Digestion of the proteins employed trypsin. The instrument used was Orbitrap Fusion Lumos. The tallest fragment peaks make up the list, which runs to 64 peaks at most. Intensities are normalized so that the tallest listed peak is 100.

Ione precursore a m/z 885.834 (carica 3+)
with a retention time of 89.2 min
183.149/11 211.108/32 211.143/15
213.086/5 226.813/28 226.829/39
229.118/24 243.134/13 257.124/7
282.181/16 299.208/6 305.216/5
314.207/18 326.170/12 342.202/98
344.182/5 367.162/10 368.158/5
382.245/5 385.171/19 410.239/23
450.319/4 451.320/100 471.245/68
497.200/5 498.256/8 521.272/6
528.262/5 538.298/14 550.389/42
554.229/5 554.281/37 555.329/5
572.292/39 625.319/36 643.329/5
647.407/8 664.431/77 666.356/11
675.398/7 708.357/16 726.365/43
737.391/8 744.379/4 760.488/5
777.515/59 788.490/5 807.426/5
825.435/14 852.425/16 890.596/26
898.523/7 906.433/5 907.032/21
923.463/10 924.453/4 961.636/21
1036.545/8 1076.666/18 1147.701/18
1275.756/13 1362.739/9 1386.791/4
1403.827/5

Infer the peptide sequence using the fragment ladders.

The 3+ precursor ion, m/z 885.834, has neutral mass 2654.480 Da.

The y series is read from the C-terminus and starts from water plus a proton (19.018):
y1 451.320: +432.302 = K(+304.21)
y2 550.389: +99.069 = V
y3 664.431: +114.042 = N
y4 777.515: +113.084 = L/I
y5 890.596: +113.081 = L/I
y6 961.636: +71.040 = A
y7 1076.666: +115.030 = D
y8 1147.701: +71.035 = A
y9 1275.756: +128.055 = Q
y10 1403.827: +128.071 = Q
Delta mass, final y ion to intact peptide (MH+): 1251.66 = a gap (residues unknown)

In the b series, reading runs from the N-terminus and begins at a proton (1.007):
b2 229.118: +228.111 = possibly D + L/I, or E + V, or M + P (order not shown)
b3 342.202: +113.084 = L/I
b4 471.245: +129.043 = E
b5 572.292: +101.047 = T
b6 643.329: +71.037 = A
b7 744.379: +101.050 = T

Given the precursor mass, the b ion at 744.379 and the y ion at 1403.827 break bonds that are 508.29 apart: a gap (residues unknown)

Reading, N- to C-terminus: [gap 228.111]LETAT[gap 508.29]QQADALLNVK[+304.2071] (unresolved stretches are given as masses). Mass does not tell L from I, so L stands for either.

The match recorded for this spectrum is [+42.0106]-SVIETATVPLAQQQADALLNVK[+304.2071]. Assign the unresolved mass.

[+42.0106]-SV accounts for the 228.111 gap (calc. 228.111).
VPLAQ accounts for the 508.29 gap (calc. 508.301).
The whole peptide comes to 2654.482 Da, against 2654.480 measured.

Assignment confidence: 0.99
Assigned peaks:
ion	m/z
y1	451.320
b3	342.202
y3	664.431
b4	471.245
y4	777.515
b7-H2O	726.365
y2	550.389
b5	572.292
b5-H2O	554.281
b6-H2O	625.319
b2-H2O	211.108
y5	890.596
b2	229.118
internal PLAQ	410.239
y6	961.636
y14++	907.032
a3	314.207
y8	1147.701
y7	1076.666
internal PLA	282.181
internal PL	211.143
b8-H2O	825.435
internal PLAQQ	538.298
y9	1275.756
internal IE	243.134
internal IET-H2O	326.170
internal PLAQQQ	666.356
internal PL-CO	183.149
y3-NH3	647.407
y14-NH3++	898.523
internal QQ	257.124
cleaved tag	305.216
b6	643.329
y10	1403.827
internal IET	344.182
y4-NH3	760.488
b7	744.379
y10-NH3	1386.791